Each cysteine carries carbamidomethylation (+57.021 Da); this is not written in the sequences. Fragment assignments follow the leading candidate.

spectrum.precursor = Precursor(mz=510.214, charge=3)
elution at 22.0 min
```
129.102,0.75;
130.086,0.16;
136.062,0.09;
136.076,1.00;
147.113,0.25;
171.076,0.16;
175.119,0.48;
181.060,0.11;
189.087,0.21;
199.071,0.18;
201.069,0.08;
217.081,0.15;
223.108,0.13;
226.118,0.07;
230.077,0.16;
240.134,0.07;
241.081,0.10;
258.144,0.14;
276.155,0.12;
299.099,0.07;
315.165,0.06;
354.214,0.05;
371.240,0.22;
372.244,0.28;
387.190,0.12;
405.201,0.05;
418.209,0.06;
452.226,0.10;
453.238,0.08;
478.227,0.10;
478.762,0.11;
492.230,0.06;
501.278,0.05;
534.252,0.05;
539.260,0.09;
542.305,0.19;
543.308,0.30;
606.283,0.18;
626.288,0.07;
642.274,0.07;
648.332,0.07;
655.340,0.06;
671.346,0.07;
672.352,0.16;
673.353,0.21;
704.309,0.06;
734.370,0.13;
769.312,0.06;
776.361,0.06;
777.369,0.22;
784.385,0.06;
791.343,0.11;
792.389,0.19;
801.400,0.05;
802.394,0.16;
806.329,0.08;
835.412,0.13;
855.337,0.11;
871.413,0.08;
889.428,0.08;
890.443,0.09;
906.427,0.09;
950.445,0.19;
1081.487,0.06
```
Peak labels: {"y1": 147.113, "y2": 276.155, "y3": 405.201, "y6": 734.370, "y7": 835.412, "y7(2+)": 418.209, "y8": 950.445, "y9": 1081.487, "y11(2+)": 642.274, "y1-18": 129.102, "y1-17": 130.086, "y2-18": 258.144, "y3-18": 387.190, "y5-18(2+)": 315.165}
Best match: MNDSMDTSNKEEK [99%]
Mods: none | Molecular formula: C58H97N17O27S2 | Calculated mass: 1527.6181 Da | Explained intensity: 25% | Protein match: Retinoblastoma-associated protein (RB1, P06400) | Protein positions: 916-928 | Organism: Homo sapiens | Measured neutral mass: 1527.620 Da | Residues the ladder does not order: M1-N2, D3-S4, S8-K10

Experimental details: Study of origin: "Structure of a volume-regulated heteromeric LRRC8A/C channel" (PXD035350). Species in the dataset: Homo sapiens and Mus musculus. enzyme=trypsin. The mass spectrometer was Orbitrap Exploris 480.